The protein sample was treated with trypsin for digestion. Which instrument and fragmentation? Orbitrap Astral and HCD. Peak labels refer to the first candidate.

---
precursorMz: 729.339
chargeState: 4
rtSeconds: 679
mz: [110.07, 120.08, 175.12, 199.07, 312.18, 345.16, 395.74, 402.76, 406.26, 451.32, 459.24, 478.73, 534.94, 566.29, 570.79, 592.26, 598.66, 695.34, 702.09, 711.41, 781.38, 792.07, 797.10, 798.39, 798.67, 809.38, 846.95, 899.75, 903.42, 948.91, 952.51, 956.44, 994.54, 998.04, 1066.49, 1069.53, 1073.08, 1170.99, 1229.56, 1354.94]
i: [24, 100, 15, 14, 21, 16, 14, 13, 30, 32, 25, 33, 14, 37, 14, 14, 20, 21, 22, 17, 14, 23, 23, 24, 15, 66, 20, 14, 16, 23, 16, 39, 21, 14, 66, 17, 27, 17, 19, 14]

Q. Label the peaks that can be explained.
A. 175.12: y1, 312.18: y2, 459.24: y3, 903.42: y7, 1066.49: y8, 1229.56: y9, 592.26: y14³⁺, 406.26: b1, 566.29: b2, 695.34: b3, 809.38: b4, 956.44: b5, 1069.53: b6, 781.38: a4, 345.16: int(ALC(+57.02)), 110.07: immonium H, 120.08: immonium F

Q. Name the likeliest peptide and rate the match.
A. (+304.21)-TC(+57.02)ENFLALC(+57.02)ASNYYNGC(+57.02)IFHR
Assignment confidence: very strong